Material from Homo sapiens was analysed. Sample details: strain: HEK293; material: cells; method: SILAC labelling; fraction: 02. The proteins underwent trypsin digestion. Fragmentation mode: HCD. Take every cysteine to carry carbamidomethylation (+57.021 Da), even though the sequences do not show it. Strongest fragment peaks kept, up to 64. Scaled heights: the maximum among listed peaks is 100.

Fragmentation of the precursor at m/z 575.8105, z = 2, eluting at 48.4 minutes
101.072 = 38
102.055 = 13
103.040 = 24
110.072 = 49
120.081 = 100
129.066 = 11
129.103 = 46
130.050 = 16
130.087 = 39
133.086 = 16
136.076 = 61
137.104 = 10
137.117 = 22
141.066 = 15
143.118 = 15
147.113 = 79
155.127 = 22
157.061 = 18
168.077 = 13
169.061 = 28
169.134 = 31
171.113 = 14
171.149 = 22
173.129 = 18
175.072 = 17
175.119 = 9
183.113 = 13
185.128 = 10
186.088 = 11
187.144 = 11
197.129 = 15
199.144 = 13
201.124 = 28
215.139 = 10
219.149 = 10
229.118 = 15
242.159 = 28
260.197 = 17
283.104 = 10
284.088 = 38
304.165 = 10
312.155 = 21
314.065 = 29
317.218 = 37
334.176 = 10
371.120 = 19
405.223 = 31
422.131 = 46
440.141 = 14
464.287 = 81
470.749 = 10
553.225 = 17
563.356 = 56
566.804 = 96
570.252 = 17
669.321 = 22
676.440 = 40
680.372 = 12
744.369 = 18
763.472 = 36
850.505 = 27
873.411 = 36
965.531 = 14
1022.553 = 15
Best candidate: QGDSSLVFGIK (99%)
PTMs: none | Molecular formula: C51H83N13O17 | Precursor error: +3.0 ppm | Bond coverage: 10 of 10 | From protein: DNA-directed RNA polymerase I subunit RPA2 (POLR1B, Q9H9Y6) | Species: Homo sapiens
Fragment annotation:
120.081 → imm. F
566.804 → p-H2O++
464.287 → y(4)+
147.113 → y(1)+
563.356 → y(5)+
129.103 → y(1)-H2O+
676.440 → y(6)+
130.087 → y(1)-NH3+
284.088 → b(3)-NH3+
101.072 → a(1)+
317.218 → y(3)+
873.411 → b(9)-H2O+
763.472 → y(7)+
201.124 → int(SL)
169.061 → b(2)-NH3+
850.505 → y(8)+
669.321 → b(7)-H2O+
371.120 → b(4)-NH3+
157.061 → int(SS-H2O)
173.129 → int(SL-CO)
175.072 → int(SS)
260.197 → y(2)+
570.252 → b(6)-H2O+
1022.553 → y(10)+
143.118 → int(GI-CO)
171.113 → int(GI)
965.531 → y(9)+
183.113 → int(SL-H2O)
168.077 → b(2)-H2O+
186.088 → b(2)+
283.104 → b(3)-H2O+
304.165 → int(VFG)